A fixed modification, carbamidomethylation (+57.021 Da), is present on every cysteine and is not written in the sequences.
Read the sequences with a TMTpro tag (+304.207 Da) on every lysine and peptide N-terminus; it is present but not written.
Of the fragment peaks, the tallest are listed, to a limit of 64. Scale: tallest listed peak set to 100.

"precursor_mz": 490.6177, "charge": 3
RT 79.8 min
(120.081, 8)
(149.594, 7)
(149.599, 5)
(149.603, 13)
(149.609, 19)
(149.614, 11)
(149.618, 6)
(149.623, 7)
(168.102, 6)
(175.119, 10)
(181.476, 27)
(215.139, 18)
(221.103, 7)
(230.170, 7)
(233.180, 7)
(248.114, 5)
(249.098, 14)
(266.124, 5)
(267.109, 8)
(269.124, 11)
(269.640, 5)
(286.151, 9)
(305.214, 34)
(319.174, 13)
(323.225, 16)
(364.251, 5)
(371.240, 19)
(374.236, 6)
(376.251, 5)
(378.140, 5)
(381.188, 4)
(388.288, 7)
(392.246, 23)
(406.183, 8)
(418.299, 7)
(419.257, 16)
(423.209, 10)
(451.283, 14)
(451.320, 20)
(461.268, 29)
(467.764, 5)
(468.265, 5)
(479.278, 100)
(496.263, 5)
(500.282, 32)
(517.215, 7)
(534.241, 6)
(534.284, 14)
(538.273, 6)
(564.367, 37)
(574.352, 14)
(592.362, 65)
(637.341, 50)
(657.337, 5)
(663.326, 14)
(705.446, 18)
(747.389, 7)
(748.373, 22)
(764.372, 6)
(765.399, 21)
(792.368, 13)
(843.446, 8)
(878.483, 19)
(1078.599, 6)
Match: SSILQHERPV, probability 99%
PTMs: only the fixed ones | Elemental formula: C58[13C]7H109N17[15N]2O19 | Theoretical neutral mass: 1468.8323 Da | Error: -0.7 ppm | Observed mass: 1468.831 Da | Termini: one end was not made by the enzyme
Assignments: 479.278: b2; 592.362: b3; 637.341: y5; 564.367: a3; 305.214: cleaved tag; 500.282: y4; 461.268: b2-H2O; 392.246: b1; 748.373: y6-NH3; 765.399: y6; 371.240: y3; 878.483: y7; 215.139: y2; 705.446: b4; 451.283: a2; 249.098: int. HE-H2O; 574.352: b3-H2O; 319.174: y5²⁺; 423.209: int. HER; 286.151: int. ER; 267.109: int. HE; 747.389: y6-H2O; 1078.599: y9; 266.124: int. QH; 364.251: a1

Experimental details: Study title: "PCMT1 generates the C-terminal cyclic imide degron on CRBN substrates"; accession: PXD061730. Organisms in this study: Homo sapiens and Mus musculus. Sample details: run type: fraction series; material: hippocampus; tmt channels: wild type and Crbn knockout mice (4 each); fraction: 4. Digestion protease: trypsin. MS2 spectra: HCD, acquired on Orbitrap Eclipse.